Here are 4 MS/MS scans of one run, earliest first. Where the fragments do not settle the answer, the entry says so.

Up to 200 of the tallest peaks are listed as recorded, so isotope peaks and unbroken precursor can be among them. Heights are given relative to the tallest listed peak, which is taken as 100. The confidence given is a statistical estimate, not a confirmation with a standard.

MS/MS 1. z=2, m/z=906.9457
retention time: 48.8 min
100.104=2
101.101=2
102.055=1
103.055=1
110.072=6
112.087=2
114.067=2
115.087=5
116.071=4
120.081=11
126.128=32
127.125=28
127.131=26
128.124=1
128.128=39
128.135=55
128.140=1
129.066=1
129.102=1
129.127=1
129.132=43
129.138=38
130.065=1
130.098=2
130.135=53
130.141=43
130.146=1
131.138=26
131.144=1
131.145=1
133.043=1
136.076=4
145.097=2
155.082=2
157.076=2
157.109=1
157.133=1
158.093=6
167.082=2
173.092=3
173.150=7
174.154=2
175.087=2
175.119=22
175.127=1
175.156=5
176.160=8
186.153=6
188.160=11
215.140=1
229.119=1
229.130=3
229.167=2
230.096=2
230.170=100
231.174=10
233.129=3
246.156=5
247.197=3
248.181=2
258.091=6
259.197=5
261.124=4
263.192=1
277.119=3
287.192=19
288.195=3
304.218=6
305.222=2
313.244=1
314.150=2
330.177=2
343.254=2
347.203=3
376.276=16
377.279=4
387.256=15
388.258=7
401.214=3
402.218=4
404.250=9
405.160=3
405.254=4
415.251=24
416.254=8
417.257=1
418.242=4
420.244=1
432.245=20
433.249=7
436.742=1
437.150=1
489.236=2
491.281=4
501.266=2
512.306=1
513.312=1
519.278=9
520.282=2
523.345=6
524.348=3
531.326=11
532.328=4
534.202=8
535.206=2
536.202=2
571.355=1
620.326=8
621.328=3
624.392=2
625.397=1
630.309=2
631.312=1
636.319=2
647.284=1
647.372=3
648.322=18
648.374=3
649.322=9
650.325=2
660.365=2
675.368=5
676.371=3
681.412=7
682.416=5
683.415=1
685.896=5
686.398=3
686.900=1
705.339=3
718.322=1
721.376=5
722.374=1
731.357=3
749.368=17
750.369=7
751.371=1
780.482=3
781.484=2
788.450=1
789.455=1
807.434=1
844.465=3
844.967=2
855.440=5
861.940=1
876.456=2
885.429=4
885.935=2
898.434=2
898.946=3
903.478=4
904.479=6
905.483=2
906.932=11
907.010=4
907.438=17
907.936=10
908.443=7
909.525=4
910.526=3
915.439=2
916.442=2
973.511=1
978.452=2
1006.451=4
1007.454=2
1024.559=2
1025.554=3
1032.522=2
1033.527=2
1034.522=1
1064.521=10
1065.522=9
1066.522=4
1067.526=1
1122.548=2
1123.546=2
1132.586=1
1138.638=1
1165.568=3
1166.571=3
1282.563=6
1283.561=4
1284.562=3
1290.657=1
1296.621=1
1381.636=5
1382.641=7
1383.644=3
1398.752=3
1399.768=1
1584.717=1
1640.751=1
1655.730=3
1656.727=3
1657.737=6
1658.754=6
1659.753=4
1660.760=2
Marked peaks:
ion	m/z
E immonium	102.055
R-NH3 immonium	112.087
F immonium	120.081
tag reporter	126.128
tag reporter	127.125
tag reporter	127.131
tag reporter	128.124
tag reporter	128.128
tag reporter	128.135
tag reporter	128.140
tag reporter	129.127
tag reporter	129.132
tag reporter	129.138
tag reporter	130.135
tag reporter	130.141
tag reporter	130.146
tag reporter	131.138
tag reporter	131.144
tag reporter	131.145
C(cam) immonium	133.043
y1-H2O	157.109
y1-NH3	158.093
y1	175.119
y2-NH3	229.130
tag ion	230.170
tag ion isotope	231.174
y2	246.156
y3-NH3	330.177
y3	347.203
y4-NH3	401.214
a1	404.250
int PC[Carbamidomethyl]F	405.160
a1 isotope	405.254
y4	418.242
b1	432.245
b1 isotope	433.249
int C[Carbamidomethyl]FE	437.150
a2	491.281
b2-H2O	501.266
y5-H2O	513.312
b2	519.278
b2 isotope	520.282
y5	531.326
y5 isotope	532.328
int PC[Carbamidomethyl]FE	534.202
int PC[Carbamidomethyl]FE isotope	535.206
a3	620.326
a3 isotope	621.328
b3-H2O	630.309
b3-H2O isotope	631.312
int PC[Carbamidomethyl]FEI	647.284
b3	648.322
b3 isotope	649.322
b3 2nd isotope	650.325
y6	660.365
int PC[Carbamidomethyl]FEIA	718.322
a4	721.376
a4 isotope	722.374
b4-H2O	731.357
b4	749.368
b4 isotope	750.369
b4 2nd isotope	751.371
y7	807.434
prec-NH3 2+	898.434
a6	978.452
b6	1006.451
b6 isotope	1007.454
y9	1064.521
y9 isotope	1065.522
y9 2nd isotope	1066.522
y9 3rd isotope	1067.526
y10	1165.568
y10 isotope	1166.571
b8	1282.563
b8 isotope	1283.561
b8 2nd isotope	1284.562
y12	1381.636
y12 isotope	1382.641
y12 2nd isotope	1383.644
Interpretation: [TMT6plex]-W[Oxidation]SETPC[Carbamidomethyl]FEIATAR (probable)
Chemical formula: C77[13C]4H122N19[15N]O25S
Theoretical neutral mass: 1811.8715 Da
Measured neutral mass: 1811.877 Da
Stretches of unproven order: P5-C6

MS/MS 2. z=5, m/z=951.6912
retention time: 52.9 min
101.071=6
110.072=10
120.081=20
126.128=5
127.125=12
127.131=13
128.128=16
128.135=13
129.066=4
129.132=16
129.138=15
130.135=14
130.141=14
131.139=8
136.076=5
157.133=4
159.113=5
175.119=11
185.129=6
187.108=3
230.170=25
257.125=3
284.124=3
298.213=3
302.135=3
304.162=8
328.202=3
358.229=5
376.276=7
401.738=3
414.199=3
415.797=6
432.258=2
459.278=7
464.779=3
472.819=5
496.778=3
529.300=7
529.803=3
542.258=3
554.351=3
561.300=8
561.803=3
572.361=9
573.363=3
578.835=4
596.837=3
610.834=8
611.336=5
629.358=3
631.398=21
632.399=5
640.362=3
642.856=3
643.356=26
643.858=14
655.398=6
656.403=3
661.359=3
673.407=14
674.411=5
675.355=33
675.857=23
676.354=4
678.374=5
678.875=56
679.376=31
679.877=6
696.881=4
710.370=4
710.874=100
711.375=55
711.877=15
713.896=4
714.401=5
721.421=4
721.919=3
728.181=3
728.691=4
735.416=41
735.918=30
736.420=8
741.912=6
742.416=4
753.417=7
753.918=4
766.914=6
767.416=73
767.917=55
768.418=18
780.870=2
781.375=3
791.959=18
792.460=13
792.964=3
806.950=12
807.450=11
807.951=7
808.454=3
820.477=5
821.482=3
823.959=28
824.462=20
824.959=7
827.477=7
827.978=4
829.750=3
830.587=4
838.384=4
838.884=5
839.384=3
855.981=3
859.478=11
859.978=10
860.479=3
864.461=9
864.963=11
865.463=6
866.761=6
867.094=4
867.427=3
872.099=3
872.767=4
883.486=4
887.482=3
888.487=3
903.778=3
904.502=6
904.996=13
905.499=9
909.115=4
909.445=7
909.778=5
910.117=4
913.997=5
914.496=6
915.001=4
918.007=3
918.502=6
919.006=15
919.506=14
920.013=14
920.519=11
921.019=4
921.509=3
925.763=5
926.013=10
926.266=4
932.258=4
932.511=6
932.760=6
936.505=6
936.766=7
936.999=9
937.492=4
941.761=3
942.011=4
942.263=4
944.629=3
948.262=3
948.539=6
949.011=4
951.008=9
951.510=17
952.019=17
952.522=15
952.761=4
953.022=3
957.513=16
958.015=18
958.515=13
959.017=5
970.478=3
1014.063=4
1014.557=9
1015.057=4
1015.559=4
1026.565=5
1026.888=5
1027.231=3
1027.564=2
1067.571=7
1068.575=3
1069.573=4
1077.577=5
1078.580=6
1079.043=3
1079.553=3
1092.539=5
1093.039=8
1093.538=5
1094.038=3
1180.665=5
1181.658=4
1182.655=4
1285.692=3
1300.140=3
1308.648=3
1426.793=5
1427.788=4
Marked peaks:
ion	m/z
Q immonium	101.071
H immonium	110.072
F immonium	120.081
tag reporter	126.128
tag reporter	127.125
tag reporter	127.131
tag reporter	128.128
tag reporter	128.135
tag reporter	129.132
tag reporter	129.138
tag reporter	130.135
tag reporter	130.141
tag reporter	131.139
Y immonium	136.076
y1	175.119
tag ion	230.170
int SVD-H2O	284.124
int SVD	302.135
y2	304.162
b1	358.229
int PSTQ	414.199
b2	459.278
int PSTQQ	542.258
b3-H2O	554.351
b3	572.361
b3 isotope	573.363
y8 2+	640.362
b4-H2O	655.398
b4-H2O isotope	656.403
b4	673.407
b4 isotope	674.411
y9 2+	713.896
y9 2+ isotope	714.401
b17 3+	728.691
b11 2+	780.870
b11 2+ isotope	781.375
y11 2+	806.950
y11 2+ isotope	807.450
y11 2+ 2nd isotope	807.951
y11 2+ 3rd isotope	808.454
b5	820.477
b5 isotope	821.482
b12 2+	838.384
b12 2+ isotope	838.884
b12 2+ 2nd isotope	839.384
y12 2+	864.461
y12 2+ isotope	864.963
y12 2+ 2nd isotope	865.463
y5-NH3	887.482
y5-NH3 isotope	888.487
y5	904.502
y13-H2O 2+	904.996
y13-H2O 2+ isotope	905.499
b22 3+	909.115
b22 3+ isotope	909.445
b22 3+ 2nd isotope	909.778
b22 3+ 3rd isotope	910.117
y13 2+	913.997
y13 2+ isotope	914.496
y13 2+ 2nd isotope	915.001
b6	948.539
y14 2+	957.513
y14 2+ isotope	958.015
y14 2+ 2nd isotope	958.515
y14 2+ 3rd isotope	959.017
y15 2+	1014.063
y15 2+ isotope	1014.557
y15 2+ 2nd isotope	1015.057
y15 2+ 3rd isotope	1015.559
y6	1067.571
y6 isotope	1068.575
y16-NH3 2+	1069.573
b7	1077.577
b7 isotope	1078.580
b17 2+	1092.539
b17 2+ isotope	1093.039
b17 2+ 2nd isotope	1093.538
b17 2+ 3rd isotope	1094.038
y7	1180.665
y7 isotope	1181.658
y7 2nd isotope	1182.655
b9	1308.648
y9	1426.793
y9 isotope	1427.788
Interpretation: [TMT6plex]-QTITFQEC[Carbamidomethyl]AHDDARPALPSTQQLSVDSVFVLYNK[TMT6plex]EER with an M+3 precursor (probable); else [TMT6plex]-QTITFQEC[Carbamidomethyl]AHDDARPALPSTQQ[Deamidated]LSVDSVFVLYNK[TMT6plex]EER with an M+2 precursor (unlikely)
Chemical formula: C202[13C]8H330N54[15N]2O67S
Theoretical neutral mass: 4750.4067 Da
Measured neutral mass: 4753.420 Da (M+3 peak)
Stretches of unproven order: C8-A9, H10-D11, A13-L17, P18-Q22, S27-V28, N33-E35

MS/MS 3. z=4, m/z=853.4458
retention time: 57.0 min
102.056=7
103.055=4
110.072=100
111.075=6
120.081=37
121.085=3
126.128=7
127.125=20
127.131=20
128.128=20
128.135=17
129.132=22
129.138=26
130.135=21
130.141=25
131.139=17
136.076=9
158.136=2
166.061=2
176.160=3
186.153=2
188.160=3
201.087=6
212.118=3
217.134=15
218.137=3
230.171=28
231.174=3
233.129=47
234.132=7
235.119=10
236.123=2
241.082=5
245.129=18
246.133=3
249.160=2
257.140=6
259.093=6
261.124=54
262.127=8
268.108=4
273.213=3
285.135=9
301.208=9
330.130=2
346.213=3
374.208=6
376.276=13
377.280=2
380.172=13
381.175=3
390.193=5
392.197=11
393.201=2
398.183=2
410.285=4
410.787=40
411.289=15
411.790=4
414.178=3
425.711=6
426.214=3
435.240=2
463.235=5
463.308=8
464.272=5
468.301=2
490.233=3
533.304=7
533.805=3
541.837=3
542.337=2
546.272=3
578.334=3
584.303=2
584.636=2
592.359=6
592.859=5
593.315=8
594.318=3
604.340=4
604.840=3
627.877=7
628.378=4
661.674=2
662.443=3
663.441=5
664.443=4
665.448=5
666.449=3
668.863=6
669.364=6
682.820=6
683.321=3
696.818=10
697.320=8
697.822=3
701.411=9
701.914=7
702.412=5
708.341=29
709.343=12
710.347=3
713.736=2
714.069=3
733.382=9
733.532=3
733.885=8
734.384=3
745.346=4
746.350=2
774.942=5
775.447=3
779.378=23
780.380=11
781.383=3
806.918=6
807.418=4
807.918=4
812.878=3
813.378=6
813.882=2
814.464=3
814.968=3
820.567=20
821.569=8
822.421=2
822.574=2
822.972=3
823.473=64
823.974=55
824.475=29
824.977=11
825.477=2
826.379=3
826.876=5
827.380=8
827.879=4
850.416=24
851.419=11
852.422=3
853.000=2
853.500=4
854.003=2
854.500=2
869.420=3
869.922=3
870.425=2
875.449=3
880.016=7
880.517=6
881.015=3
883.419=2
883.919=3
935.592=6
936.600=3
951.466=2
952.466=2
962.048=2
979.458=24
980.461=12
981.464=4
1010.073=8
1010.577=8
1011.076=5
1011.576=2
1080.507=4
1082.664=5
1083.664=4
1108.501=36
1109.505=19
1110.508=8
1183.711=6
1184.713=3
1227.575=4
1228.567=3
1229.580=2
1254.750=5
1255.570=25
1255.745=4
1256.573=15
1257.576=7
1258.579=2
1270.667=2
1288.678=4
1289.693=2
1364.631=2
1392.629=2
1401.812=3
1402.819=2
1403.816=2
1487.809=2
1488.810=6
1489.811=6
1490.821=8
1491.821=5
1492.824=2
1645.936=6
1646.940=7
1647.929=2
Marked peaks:
ion	m/z
E immonium	102.056
H immonium	110.072
H immonium isotope	111.075
F immonium	120.081
F immonium isotope	121.085
tag reporter	126.128
tag reporter	127.125
tag reporter	127.131
tag reporter	128.128
tag reporter	128.135
tag reporter	129.132
tag reporter	129.138
tag reporter	130.135
tag reporter	130.141
tag reporter	131.139
Y immonium	136.076
tag ion	230.171
tag ion isotope	231.174
int AEE	330.130
int PYI	374.208
y1	376.276
y1 isotope	377.280
int PFF	392.197
int PFF isotope	393.201
int HPY	398.183
int EFH	414.178
int PFFA	463.235
y2	463.308
b5 2+	533.304
b5 2+ isotope	533.805
y3	578.334
b7 2+	604.340
b7 2+ isotope	604.840
b8 2+	668.863
b8 2+ isotope	669.364
b9 2+	733.382
b9 2+ isotope	733.885
b9 2+ 2nd isotope	734.384
b10 2+	806.918
b10 2+ isotope	807.418
b10 2+ 2nd isotope	807.918
b11 2+	875.449
y9-H2O	1270.667
y9	1288.678
Interpretation: [TMT6plex]-K[TMT6plex]AYEDAAEEFHPYIPFFATFDSK[TMT6plex] (likely); else [TMT6plex]-AK[TMT6plex]YEDAAEEFHPYIPFFATFDSK[TMT6plex] (unlikely)
Measured neutral mass: 3409.754 Da

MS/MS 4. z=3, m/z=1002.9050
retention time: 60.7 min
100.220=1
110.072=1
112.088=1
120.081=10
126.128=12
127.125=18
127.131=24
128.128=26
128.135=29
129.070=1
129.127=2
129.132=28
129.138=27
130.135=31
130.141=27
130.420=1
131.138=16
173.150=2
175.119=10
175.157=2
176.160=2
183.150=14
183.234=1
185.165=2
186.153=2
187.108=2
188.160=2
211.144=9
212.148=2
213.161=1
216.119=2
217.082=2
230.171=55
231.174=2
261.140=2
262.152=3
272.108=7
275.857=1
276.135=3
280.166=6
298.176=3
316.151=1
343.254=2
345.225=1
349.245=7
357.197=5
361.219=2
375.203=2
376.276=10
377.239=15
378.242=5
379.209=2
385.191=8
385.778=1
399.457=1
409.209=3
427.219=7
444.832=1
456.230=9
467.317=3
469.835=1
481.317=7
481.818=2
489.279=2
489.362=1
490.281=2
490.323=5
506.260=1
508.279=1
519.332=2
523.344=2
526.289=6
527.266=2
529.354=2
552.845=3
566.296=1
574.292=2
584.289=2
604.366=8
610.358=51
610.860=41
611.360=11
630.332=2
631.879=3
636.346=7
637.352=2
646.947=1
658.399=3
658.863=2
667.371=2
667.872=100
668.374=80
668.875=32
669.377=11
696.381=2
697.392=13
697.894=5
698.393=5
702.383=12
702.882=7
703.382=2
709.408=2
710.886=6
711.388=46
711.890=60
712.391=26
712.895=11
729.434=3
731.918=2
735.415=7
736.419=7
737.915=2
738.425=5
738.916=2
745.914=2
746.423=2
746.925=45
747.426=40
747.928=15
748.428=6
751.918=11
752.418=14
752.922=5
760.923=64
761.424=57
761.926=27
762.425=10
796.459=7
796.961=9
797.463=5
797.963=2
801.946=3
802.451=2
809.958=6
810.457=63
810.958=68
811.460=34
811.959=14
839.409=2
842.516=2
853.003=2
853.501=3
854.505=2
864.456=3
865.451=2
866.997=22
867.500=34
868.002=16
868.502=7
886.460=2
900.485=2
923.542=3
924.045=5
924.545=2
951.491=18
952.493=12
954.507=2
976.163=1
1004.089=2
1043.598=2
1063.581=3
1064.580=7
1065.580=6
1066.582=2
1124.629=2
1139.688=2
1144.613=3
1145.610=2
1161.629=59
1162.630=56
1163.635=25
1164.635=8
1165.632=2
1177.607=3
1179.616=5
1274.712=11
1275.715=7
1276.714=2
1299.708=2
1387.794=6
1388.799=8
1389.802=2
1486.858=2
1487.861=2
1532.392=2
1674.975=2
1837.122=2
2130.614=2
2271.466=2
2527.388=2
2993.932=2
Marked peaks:
ion	m/z
R-NH3 immonium	112.088
F immonium	120.081
tag reporter	126.128
tag reporter	127.125
tag reporter	127.131
tag reporter	128.128
tag reporter	128.135
tag reporter	129.127
tag reporter	129.132
tag reporter	129.138
tag reporter	130.135
tag reporter	130.141
tag reporter	131.138
y1	175.119
int IP-CO	183.150
int VL-CO	185.165
int SV	187.108
int IP	211.144
int IP isotope	212.148
int VL	213.161
int SE	217.082
tag ion	230.171
tag ion isotope	231.174
y2	262.152
int FQ	276.135
int PLS-H2O	280.166
int PLS	298.176
int SEV	316.151
a1	349.245
y3	361.219
int VFQ	375.203
b1	377.239
b1 isotope	378.242
int PLSE	427.219
b4 2+	481.317
b4 2+ isotope	481.818
y4	489.279
b2	490.323
int PLSEV	526.289
b5 2+	552.845
b3	604.366
b6 2+	610.358
b6 2+ isotope	610.860
b6 2+ 2nd isotope	611.360
y5	636.346
y5 isotope	637.352
b7-H2O 2+	658.863
b7 2+	667.872
b7 2+ isotope	668.374
b7 2+ 2nd isotope	668.875
b7 2+ 3rd isotope	669.377
b8-H2O 2+	702.383
b8-H2O 2+ isotope	702.882
b8-H2O 2+ 2nd isotope	703.382
b8 2+	711.388
b8 2+ isotope	711.890
b8 2+ 2nd isotope	712.391
b8 2+ 3rd isotope	712.895
y6	735.415
b9-H2O 2+	751.918
b9-H2O 2+ isotope	752.418
b9-H2O 2+ 2nd isotope	752.922
b9 2+	760.923
b9 2+ isotope	761.424
b9 2+ 2nd isotope	761.926
b9 2+ 3rd isotope	762.425
b10-NH3 2+	801.946
b10-NH3 2+ isotope	802.451
b10 2+	810.457
b10 2+ isotope	810.958
b10 2+ 2nd isotope	811.460
b10 2+ 3rd isotope	811.959
y7	864.456
y7 isotope	865.451
b11 2+	866.997
b11 2+ isotope	867.500
b11 2+ 2nd isotope	868.002
b11 2+ 3rd isotope	868.502
b12 2+	923.542
b12 2+ isotope	924.045
b12 2+ 2nd isotope	924.545
y8	951.491
y8 isotope	952.493
y9	1064.580
y9 isotope	1065.580
y9 2nd isotope	1066.582
y10	1161.629
y10 isotope	1162.630
y10 2nd isotope	1163.635
y10 3rd isotope	1164.635
y11	1274.712
y11 isotope	1275.715
y11 2nd isotope	1276.714
y12	1387.794
y12 isotope	1388.799
y12 2nd isotope	1389.802
y13	1486.858
y13 isotope	1487.861
Interpretation: [TMT6plex]-FLNK[TMT6plex]E[Methyl]DDSVVLIPLSEVFQVSR (probable)
Chemical formula: C132[13C]8H226N30[15N]2O40
Theoretical neutral mass: 3005.6843 Da
Measured neutral mass: 3005.693 Da
Stretches of unproven order: none

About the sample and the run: Material from Mus musculus was analysed. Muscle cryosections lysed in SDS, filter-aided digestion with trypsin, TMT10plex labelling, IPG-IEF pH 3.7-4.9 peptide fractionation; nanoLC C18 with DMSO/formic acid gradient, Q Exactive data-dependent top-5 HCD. Protease for the digest: trypsin. Note that the data were acquired on Q Exactive with HCD fragmentation.